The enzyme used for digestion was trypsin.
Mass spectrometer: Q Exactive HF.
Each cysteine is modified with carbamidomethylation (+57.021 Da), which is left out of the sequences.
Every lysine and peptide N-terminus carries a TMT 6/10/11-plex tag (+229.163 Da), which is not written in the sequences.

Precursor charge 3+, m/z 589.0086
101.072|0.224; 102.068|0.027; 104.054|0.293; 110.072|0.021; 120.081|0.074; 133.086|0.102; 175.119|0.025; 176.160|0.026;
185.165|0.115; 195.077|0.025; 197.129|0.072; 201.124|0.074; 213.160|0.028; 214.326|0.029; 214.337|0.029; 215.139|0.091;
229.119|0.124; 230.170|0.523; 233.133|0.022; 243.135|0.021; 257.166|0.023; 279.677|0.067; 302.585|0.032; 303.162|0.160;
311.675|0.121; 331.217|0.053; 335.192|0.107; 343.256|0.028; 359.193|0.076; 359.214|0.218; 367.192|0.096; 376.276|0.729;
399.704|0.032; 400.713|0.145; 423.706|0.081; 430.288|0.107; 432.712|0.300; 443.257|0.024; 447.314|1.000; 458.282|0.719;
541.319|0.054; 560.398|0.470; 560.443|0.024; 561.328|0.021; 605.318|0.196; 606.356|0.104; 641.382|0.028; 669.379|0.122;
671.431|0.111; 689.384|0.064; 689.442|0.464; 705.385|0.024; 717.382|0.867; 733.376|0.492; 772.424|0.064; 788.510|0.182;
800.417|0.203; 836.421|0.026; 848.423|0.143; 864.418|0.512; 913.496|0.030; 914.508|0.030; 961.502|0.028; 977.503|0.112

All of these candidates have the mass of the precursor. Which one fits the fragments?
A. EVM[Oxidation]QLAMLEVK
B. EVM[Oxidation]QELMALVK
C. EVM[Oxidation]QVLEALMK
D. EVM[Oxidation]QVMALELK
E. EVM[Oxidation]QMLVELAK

Final answer: E, EVM[Oxidation]QMLVELAK. The counts of b and y ions that match are 5 for A, 5 for B, 5 for C, 5 for D and 11 for E.

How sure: secure
Labelled peaks: immonium Q (101.072), immonium M (104.054), internal LV-CO (185.165), internal VE-CO (201.124), internal LV (213.160), internal EL-CO (215.139), internal VE (229.119), whole tag (230.170), internal EL (243.135), a1 (331.217), b1 (359.214), y1 (376.276), a2 (430.288), y2 (447.314), b2 (458.282), b3-CH4SO (541.319), y3 (560.398), b3 (605.318), b4-CH4SO (669.379), y4-H2O (671.431), y4 (689.442), a4 (705.385), b4 (733.376), y5 (788.510), b5-CH4SO (800.417), a5 (836.421), b5 (864.418), b6 (977.503)